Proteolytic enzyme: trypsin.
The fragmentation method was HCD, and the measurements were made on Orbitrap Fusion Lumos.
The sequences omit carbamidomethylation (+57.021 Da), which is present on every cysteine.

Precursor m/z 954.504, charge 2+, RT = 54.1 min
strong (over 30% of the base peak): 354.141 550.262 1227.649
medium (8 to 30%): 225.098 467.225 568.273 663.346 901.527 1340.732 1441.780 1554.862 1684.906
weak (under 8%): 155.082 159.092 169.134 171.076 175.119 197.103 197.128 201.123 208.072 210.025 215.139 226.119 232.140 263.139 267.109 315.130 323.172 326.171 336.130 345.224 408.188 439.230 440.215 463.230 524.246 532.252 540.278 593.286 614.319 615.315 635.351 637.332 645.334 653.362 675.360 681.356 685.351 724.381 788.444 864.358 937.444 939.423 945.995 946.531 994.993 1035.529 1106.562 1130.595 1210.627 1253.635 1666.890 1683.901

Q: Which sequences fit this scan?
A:
#1 SHELTIPNDLIGCIIGR (0.99)

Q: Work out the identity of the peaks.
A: y1+ 175.119, a2+ 197.103, int. LT-H2O 197.128, int. LT 215.139, b2+ 225.098, y2+ 232.140, int. HE 267.109, b3-H2O+ 336.130, y3+ 345.224, b3+ 354.141, a4+ 439.230, int. IPND 440.215, b4+ 467.225, a5+ 540.278, b5-H2O+ 550.262, b5+ 568.273, a6+ 653.362, b6-H2O+ 663.346, y6+ 675.360, b6+ 681.356, y7+ 788.444, y8+ 901.527, precursor-NH3++ 945.995, y10+ 1130.595, y11-NH3+ 1210.627, y11+ 1227.649, y12+ 1340.732, y13+ 1441.780, y14+ 1554.862, y15-NH3+ 1666.890, y15+ 1683.901, y15+ 13C 1684.906

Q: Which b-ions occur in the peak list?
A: b2, b3, b4, b5 and b6.